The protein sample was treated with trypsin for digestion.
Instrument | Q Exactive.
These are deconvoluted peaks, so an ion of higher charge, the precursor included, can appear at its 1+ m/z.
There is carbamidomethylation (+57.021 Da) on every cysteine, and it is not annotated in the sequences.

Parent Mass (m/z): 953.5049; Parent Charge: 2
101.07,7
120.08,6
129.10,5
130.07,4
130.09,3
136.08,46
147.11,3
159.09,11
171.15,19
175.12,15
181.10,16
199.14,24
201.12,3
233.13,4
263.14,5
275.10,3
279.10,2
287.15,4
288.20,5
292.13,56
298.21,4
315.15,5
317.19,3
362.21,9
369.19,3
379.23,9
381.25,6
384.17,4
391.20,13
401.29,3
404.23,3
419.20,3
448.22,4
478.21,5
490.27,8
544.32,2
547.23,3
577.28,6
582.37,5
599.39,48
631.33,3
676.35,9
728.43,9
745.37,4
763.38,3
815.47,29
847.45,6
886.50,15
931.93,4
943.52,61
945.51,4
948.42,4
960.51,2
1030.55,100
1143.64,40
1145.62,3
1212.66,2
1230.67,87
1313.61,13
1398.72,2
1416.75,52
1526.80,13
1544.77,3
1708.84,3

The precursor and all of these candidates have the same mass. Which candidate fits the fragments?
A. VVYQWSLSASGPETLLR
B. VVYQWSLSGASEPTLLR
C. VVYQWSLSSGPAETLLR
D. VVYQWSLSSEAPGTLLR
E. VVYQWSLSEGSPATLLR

B. How many b and y ions match? 14 for A, 17 for B, 13 for C, 13 for D and 13 for E.

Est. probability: 0.99
Assigned peaks:
1030.55	y10
1230.67	y12
943.52	y9
292.13	int. YQ
1416.75	y13
599.39	y5
136.08	Y immonium
1143.64	y11
815.47	y7
199.14	b2
171.15	a2
175.12	y1
886.50	y8
391.20	int. VYQ
1526.80	y14-H2O
159.09	W immonium
362.21	b3
728.43	y6
676.35	b5
490.27	b4
101.07	Q immonium
577.28	int. VYQW
315.15	int. QW
263.14	int. VY
582.37	y5-NH3
478.21	int. YQW
288.20	y2
745.37	b6-H2O
287.15	int. QW-CO
763.38	b6
201.12	int. SL
401.29	y3
1212.66	y12-H2O